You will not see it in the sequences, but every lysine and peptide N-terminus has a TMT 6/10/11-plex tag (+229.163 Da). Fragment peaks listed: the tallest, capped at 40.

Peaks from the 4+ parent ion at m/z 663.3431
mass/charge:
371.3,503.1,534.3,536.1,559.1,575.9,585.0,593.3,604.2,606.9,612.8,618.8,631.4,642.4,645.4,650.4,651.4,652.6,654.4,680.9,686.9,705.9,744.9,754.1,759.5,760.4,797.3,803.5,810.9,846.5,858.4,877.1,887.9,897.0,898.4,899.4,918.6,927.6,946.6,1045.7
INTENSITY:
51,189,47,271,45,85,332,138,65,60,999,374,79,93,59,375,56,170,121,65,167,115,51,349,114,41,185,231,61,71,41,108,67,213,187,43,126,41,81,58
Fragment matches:
536.1  b(13)^3+
585.0  b(14)^3+
593.3  y(5)
618.8  b(15)^3+
650.4  y(6)
651.4  y(6) isotope
686.9  b(17)^3+
705.9  b(18)^3+
754.1  b(12)^2+
759.5  b(5)
760.4  b(5) isotope
797.3  y(7)
803.5  b(13)^2+
810.9  y(14)^2+
846.5  y(15)^2+
858.4  b(6)
877.1  b(14)^2+
887.9  y(16)-H2O^2+
897.0  y(16)^2+
898.4  y(8)
899.4  y(8) isotope
918.6  b(15)-H2O^2+
927.6  b(15)^2+
946.6  y(17)^2+
Candidate: DTLTVVTADHSHVFTFGGYTPR (high, 99%)
Calculated mass: 2649.3390 Da
Bonds covered: 11 of 21
Order not fixed by the main ion series: D1-V5, D9-H12, Y19-R22

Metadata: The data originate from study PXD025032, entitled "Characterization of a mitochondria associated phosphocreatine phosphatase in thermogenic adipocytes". The sample was sourced from Mus musculus. The proteins had been digested by trypsin. These are CID spectra acquired on Orbitrap Fusion Lumos. Low-resolution MS/MS; allow 0.5 m/z on fragment masses.